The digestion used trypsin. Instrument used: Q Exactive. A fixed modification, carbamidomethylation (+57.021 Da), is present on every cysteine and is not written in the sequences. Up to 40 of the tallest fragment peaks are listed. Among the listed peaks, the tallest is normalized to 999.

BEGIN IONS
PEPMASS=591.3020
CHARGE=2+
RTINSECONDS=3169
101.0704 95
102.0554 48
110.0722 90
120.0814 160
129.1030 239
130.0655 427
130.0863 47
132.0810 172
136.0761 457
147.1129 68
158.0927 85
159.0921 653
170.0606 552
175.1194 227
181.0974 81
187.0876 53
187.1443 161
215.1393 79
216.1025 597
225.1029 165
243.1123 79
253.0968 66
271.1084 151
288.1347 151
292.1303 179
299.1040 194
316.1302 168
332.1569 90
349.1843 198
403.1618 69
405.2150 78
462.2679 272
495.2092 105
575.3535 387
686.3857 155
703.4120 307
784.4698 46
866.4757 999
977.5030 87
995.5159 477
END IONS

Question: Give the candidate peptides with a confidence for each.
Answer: WEYQLLSSR (99%)

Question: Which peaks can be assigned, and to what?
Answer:
101.0704 Imm-Q
102.0554 Imm-E
136.0761 Imm-Y
158.0927 y(1)-NH3
159.0921 Imm-W
175.1194 y(1)
288.1347 a(2)
292.1303 internal YQ
316.1302 b(2)
332.1569 y(3)-NH3
349.1843 y(3)
405.2150 internal YQL
462.2679 y(4)
575.3535 y(5)
686.3857 y(6)-NH3
703.4120 y(6)
866.4757 y(7)
977.5030 y(8)-H2O
995.5159 y(8)

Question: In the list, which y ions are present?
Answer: y1, y3, y4, y5, y6, y7 and y8.

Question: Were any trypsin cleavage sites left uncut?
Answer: No site was missed.

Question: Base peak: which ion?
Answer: The annotation at m/z 866.4757 is y(7), which stands for the last 7 residues (YQLLSSR), charge 1+.

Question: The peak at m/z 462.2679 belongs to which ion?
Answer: m/z 462.2679: y(4), the last 4 residues (LSSR), charge 1+.